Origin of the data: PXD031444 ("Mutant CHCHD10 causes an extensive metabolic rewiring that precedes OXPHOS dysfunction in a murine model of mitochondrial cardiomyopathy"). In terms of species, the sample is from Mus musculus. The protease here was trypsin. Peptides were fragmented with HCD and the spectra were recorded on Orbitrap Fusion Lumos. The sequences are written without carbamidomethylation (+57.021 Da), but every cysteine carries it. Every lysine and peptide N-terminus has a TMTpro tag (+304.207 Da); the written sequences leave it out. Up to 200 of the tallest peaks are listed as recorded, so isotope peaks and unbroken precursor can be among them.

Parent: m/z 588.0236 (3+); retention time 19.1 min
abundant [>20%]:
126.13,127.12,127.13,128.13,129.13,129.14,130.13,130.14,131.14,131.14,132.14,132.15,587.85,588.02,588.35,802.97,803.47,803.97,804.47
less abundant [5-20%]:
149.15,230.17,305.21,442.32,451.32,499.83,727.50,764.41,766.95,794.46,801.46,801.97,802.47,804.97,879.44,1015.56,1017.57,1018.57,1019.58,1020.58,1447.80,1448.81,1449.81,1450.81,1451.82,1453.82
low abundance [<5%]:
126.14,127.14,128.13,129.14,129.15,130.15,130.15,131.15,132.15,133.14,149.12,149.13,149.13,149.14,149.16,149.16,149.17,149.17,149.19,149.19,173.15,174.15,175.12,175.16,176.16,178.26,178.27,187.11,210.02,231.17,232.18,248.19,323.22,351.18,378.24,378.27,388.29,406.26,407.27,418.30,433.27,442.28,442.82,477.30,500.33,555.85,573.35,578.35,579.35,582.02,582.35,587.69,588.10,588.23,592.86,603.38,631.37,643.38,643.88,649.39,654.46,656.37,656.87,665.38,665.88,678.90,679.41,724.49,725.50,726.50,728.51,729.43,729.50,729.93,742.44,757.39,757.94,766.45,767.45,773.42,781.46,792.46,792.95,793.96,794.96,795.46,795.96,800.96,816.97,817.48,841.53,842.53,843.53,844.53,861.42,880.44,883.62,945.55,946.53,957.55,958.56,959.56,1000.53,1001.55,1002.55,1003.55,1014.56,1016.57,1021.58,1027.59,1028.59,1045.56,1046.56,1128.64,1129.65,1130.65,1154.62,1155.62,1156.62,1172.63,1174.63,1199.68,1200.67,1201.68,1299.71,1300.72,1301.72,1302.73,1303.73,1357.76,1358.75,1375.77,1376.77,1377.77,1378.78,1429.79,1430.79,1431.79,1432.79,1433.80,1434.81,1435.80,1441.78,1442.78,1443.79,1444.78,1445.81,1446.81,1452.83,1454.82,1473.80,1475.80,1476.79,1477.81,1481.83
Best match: TATADDKK (highly likely, 90%)
Modifications: only the fixed ones
Monoisotopic mass: 1761.0454 Da
Error: +2.0 ppm
Intensity explained: 58%
Bond coverage: 7 of 7
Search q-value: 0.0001
Precursor neutral mass: 1761.049 Da
Annotation: [(126.13, "reporter"), (126.14, "reporter"), (127.12, "reporter"), (127.13, "reporter"), (127.14, "reporter"), (128.13, "reporter"), (128.13, "reporter"), (129.13, "reporter"), (129.14, "reporter"), (129.14, "reporter"), (129.15, "reporter"), (130.13, "reporter"), (130.14, "reporter"), (130.15, "reporter"), (131.14, "reporter"), (131.14, "reporter"), (132.14, "reporter"), (132.15, "reporter"), (132.15, "reporter"), (133.14, "reporter"), (305.21, "cleaved tag"), (378.27, "a1"), (406.26, "b1"), (407.27, "b1 13C"), (442.32, "y2 2+"), (442.82, "y2 2+ 13C"), (451.32, "y1"), (477.30, "b2"), (499.83, "y3 2+"), (500.33, "y3 2+ 13C"), (578.35, "b3"), (579.35, "b3 13C"), (582.02, "parent-H2O 3+"), (582.35, "parent-H2O 3+ 13C"), (588.02, "parent 3+"), (588.35, "parent 3+ 13C"), (592.86, "y5 2+"), (631.37, "b4-H2O"), (643.38, "y6 2+"), (643.88, "y6 2+ 13C"), (649.39, "b4"), (656.37, "b7 2+"), (656.87, "b7 2+ 13C"), (678.90, "y7 2+"), (679.41, "y7 2+ 13C"), (764.41, "b5"), (879.44, "b6"), (880.44, "b6 13C"), (883.62, "y2")]